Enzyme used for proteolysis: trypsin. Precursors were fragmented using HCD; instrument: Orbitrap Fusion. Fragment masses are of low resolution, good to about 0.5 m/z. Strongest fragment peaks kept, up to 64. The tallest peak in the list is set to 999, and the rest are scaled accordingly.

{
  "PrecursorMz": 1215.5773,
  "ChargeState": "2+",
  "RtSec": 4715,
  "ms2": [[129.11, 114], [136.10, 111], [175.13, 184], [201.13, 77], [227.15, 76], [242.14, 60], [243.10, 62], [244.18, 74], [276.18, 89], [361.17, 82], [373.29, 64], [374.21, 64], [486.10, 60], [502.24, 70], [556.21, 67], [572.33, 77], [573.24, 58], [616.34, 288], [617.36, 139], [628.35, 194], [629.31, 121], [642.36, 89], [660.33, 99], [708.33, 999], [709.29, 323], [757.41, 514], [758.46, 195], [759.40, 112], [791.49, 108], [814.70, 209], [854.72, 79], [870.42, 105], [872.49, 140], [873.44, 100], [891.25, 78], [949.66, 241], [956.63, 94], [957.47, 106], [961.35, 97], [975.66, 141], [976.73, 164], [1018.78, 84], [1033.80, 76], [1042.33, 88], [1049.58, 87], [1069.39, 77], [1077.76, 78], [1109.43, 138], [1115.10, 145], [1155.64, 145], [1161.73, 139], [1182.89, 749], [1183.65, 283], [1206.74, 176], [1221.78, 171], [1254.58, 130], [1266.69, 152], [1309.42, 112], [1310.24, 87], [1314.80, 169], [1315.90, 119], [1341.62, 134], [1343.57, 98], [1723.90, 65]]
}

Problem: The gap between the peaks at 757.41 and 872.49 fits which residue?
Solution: Between the peaks lies a gap of 115.08, matching aspartate (D), for which the residue mass is 115.03.

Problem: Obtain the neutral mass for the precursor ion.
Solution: 2429.140 Da, obtained as 2 × (m/z − 1.00728).

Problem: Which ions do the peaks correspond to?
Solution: 175.13 y1 +R | 276.18 y2 +T | 660.33 y6 | 757.41 y7 +P | 872.49 y8 +D | 1155.64 y11 +APD | 244.18 b2 +SR | 708.33 b6 | 1049.58 b9 +LDL | 572.33 y5-NH3 | 642.36 y6-H2O | 1266.69 y12-H2O | 227.15 b2-NH3 | 556.21 b5-NH3 | 1206.74 precursor-H2O++ | 709.29 b6 isotope | 758.46 y7 isotope | 873.44 y8 isotope

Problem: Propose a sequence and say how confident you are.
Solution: SRSELC(diox)LDLPEAPDDPAALETR - 0.90